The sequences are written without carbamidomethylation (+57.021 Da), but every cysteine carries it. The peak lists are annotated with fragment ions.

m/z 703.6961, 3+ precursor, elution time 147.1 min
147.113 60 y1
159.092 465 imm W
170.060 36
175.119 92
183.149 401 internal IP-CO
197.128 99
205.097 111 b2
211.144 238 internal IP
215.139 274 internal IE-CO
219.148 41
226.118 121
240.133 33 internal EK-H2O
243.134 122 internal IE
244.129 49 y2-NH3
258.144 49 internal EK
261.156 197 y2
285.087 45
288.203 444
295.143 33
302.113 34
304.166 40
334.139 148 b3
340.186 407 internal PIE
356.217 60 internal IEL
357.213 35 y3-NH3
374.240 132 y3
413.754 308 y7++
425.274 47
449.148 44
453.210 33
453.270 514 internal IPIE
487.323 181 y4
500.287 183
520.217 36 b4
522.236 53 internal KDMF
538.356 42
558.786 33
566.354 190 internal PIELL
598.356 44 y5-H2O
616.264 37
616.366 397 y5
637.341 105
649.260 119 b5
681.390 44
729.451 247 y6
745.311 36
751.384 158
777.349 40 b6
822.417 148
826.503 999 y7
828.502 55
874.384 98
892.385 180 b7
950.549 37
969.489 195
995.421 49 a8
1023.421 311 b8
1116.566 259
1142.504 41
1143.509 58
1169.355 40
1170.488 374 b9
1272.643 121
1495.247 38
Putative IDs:
  FGEWEKDMFIPIELLNK: very high
Formula: C100H149N21O27S; Theoretical neutral mass: 2108.0652 Da; Error: +0.6 ppm; Share of listed intensity explained: 71%; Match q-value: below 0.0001; Protein's organism: Mytilus edulis; Order not shown by the fragments: F1-G2

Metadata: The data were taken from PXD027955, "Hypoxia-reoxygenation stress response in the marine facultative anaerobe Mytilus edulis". Biological source: Mytilus edulis. Conditions of this sample: material: digestive gland mitochondria; extract: phosphoprotein enrichment; treatment: normoxic control. The proteins underwent trypsin digestion. Mass spectrometer: Q Exactive.